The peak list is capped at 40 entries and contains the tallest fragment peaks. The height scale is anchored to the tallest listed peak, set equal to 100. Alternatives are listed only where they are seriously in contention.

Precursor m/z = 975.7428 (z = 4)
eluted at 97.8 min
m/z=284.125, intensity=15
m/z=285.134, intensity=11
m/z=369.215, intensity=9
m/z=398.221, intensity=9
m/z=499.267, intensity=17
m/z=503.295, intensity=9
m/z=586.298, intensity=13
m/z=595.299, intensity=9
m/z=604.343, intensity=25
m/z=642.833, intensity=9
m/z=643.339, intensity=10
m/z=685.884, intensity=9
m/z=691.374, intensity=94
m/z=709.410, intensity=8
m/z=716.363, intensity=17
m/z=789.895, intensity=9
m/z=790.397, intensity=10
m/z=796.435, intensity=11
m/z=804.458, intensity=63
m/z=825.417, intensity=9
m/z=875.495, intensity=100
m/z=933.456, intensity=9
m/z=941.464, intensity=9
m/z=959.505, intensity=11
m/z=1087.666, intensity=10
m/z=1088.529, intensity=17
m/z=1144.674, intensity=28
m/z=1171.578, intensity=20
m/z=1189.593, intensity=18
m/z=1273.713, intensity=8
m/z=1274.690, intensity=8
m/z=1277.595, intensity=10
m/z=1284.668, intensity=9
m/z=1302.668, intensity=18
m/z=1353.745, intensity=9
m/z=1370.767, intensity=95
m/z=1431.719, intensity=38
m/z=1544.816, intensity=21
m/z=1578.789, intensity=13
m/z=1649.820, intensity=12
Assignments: y4 at 503.295, y5 at 604.343, y6 at 691.374, y7 at 804.458, y8 at 875.495, y11 at 1144.674, y12 at 1273.713, y13 at 1370.767, y13 2+ at 685.884, y14 at 1544.816, b2 at 285.134, b3 at 398.221, b4 at 499.267, b6 at 709.410, b7 at 796.435, b8 at 959.505, b10 at 1189.593, b10 2+ at 595.299, b11 at 1302.668, b12 at 1431.719, b12 2+ at 716.363, b13 at 1578.789, b13 2+ at 789.895, b14 at 1649.820, b14 2+ at 825.417, y13-NH3 at 1353.745, b10-H2O at 1171.578, b10-H2O 2+ at 586.298, b11-H2O at 1284.668, b11-H2O 2+ at 642.833, internal-PEG at 284.125, b11-H2O 2+ isotope at 643.339, b13 2+ isotope at 790.397
Peptide call: FHLTPLSYETLEFASGFASEQC[Propionamide]PEGIVAISTNTLR, 99%
Protein: Splicing factor 3B subunit 3 (SF3B3, Q15393) | Position in protein: 729-763 | Taxon: Homo sapiens | Measured neutral mass: 3898.942 Da | Stretches of unproven order: F1-H2, P5-L6, E9-T10, S15-Q21, G25-V27, N32-R35

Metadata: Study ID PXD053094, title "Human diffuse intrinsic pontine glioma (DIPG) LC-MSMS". The sample is from Homo sapiens. Experimental condition: material: anti-Flag immunoprecipitate from whole-cell lysate; extract: Flag affinity pull-down, SDS-PAGE gel bands. Digest: trypsin. Note that the data were acquired on Q Exactive HF with HCD fragmentation.